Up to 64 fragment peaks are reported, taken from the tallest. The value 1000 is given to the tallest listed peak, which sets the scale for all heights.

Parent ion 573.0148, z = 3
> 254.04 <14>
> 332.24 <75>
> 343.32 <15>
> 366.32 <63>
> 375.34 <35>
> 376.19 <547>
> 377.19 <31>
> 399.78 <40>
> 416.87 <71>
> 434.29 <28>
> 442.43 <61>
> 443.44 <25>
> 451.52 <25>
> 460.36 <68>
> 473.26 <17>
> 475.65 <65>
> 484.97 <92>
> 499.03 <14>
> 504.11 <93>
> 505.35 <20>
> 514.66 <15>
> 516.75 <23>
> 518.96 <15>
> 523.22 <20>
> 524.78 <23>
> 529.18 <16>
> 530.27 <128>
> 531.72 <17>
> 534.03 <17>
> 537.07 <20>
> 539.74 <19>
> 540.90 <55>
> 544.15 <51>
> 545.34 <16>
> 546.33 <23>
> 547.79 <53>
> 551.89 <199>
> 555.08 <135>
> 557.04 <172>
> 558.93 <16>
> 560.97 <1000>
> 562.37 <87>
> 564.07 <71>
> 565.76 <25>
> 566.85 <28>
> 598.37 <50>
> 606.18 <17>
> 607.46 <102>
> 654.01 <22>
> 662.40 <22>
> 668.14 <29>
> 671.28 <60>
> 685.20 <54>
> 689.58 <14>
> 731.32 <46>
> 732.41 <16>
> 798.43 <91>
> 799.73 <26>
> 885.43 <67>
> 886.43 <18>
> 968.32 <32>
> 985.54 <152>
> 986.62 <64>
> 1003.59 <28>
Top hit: (tmt)-INVELSTK(ac)GQK(tmt)
Estimated confidence: firm, 99%
Alternative assignments: none close
Modified residues: a TMT 6/10/11-plex tag on the N-terminus, acetylation on K8 and a TMT 6/10/11-plex tag on K11; Chemical formula: C70[13C]8H135N17[15N]2O23; Explained intensity: 53%; Cleavages seen: 7 of 10; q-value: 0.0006; Source protein: RNA-binding protein 14 (RBM14, Q96PK6); Taxon: Homo sapiens; Precursor neutral mass: 1716.023 Da; Order taken from the database: I1-E4
Identified fragments:
376.19	y1
377.19	y1 iso1
399.78	b5++
416.87	y5++
460.36	y6++
484.97	b7-H2O++
504.11	y2
516.75	y7++
560.97	y3
607.46	b9++
671.28	b10++
685.20	b4
731.32	y4
732.41	y4 iso1
798.43	b5
885.43	b6
886.43	b6 iso1

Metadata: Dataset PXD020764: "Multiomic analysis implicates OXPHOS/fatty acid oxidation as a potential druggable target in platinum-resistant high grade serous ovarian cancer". The sample is from Homo sapiens. The protein sample was treated with trypsin for digestion. MS2 spectra: CID, acquired on Orbitrap Fusion. Fragments were measured at unit resolution, so match them within 0.5 m/z.